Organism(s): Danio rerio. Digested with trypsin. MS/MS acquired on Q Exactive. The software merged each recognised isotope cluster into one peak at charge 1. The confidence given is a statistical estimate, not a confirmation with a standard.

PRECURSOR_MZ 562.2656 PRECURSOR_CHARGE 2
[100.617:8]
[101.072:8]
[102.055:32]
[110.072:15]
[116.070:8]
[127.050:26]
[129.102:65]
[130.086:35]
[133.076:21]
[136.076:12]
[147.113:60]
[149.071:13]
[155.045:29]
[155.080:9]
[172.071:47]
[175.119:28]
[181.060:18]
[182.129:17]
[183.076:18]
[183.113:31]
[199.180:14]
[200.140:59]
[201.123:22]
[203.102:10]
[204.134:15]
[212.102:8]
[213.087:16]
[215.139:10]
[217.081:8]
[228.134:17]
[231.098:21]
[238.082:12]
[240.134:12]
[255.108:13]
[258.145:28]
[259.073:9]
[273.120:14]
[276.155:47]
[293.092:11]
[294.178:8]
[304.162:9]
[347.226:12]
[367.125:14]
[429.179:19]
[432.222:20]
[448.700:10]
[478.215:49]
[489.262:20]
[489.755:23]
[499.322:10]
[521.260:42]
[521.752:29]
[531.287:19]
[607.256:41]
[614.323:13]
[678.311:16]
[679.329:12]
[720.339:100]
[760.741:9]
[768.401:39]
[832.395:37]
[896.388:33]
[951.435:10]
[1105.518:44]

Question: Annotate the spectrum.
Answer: 200.140 a(2), 832.395 y(7)-CH4SO, 896.388 y(7), 102.055 immonium E, 175.119 y(1), 432.222 y(3), 531.287 y(4), 429.179 b(4)-NH3, 228.134 b(2), 678.311 y(5), 614.323 y(5)-CH4SO, 448.700 y(7)^2, 304.162 y(2), 101.072 a(1)

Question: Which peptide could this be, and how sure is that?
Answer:
1. QVAM[+15.9949]M[+15.9949]VQER (secure, 99%)